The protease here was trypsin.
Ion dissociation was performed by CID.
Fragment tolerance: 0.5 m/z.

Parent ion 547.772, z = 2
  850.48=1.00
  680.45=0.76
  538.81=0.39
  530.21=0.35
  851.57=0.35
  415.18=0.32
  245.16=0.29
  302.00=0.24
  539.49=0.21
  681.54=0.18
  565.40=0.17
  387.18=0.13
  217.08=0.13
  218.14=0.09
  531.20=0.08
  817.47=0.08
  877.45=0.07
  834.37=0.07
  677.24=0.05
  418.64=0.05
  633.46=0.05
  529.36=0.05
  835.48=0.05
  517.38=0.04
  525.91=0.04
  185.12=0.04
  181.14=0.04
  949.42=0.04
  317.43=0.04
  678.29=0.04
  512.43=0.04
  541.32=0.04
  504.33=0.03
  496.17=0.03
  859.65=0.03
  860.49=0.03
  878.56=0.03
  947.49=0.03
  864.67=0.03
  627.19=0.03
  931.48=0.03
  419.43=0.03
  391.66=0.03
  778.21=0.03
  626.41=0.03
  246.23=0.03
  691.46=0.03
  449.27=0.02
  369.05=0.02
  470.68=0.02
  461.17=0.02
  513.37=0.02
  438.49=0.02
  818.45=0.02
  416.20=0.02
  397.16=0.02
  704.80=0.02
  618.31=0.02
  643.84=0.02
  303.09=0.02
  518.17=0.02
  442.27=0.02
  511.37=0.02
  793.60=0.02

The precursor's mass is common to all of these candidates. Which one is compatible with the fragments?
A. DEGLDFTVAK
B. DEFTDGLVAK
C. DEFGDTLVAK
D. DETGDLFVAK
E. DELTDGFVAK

Answer: A, DEGLDFTVAK.

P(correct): 0.99
Assignments:
- 565.40: y5
- 680.45: y6 +D
- 850.48: y8 +GL
- 245.16: b2 +DE
- 302.00: b3 +G
- 415.18: b4 +L
- 530.21: b5 +D
- 677.24: b6 +F
- 778.21: b7 +T
- 877.45: b8 +V
- 217.08: a2
- 387.18: a4
- 538.81: parent-18^2
- 416.20: b4 13C
- 531.20: b5 13C
- 681.54: y6 13C
- 851.57: y8 13C
- 878.56: b8 13C